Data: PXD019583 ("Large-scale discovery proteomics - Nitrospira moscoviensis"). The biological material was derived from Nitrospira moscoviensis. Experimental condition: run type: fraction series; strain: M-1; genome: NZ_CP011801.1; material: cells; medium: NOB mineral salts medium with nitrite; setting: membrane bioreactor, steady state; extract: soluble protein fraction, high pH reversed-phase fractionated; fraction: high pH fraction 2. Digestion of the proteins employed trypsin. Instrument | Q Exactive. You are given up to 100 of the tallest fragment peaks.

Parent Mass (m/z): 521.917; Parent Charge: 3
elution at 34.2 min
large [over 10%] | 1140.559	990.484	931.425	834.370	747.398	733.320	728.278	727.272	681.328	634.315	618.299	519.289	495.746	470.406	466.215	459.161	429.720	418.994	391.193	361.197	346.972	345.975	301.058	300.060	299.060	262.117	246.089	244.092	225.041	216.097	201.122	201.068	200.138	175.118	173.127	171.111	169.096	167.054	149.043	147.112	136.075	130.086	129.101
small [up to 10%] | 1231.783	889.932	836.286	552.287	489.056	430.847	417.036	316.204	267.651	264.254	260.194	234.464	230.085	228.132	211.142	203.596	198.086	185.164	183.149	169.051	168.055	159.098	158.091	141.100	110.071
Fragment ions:
175.12  y1
391.19  y3
519.29  y4
634.32  y5
747.40  y6
990.48  y8
495.75  y8++
552.29  y9++
246.09  b2
158.09  y1-NH3
429.72  y7-NH3++
Match: MNTNIDQIDKTDR
Confidence in the match: 99%
Intensity explained: 19%
Bond coverage: 8 of 12
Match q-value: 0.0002
Protein: Response regulatory domain-containing protein (NITMOv2_0945, A0A0K2G929)
Taxon: Nitrospira moscoviensis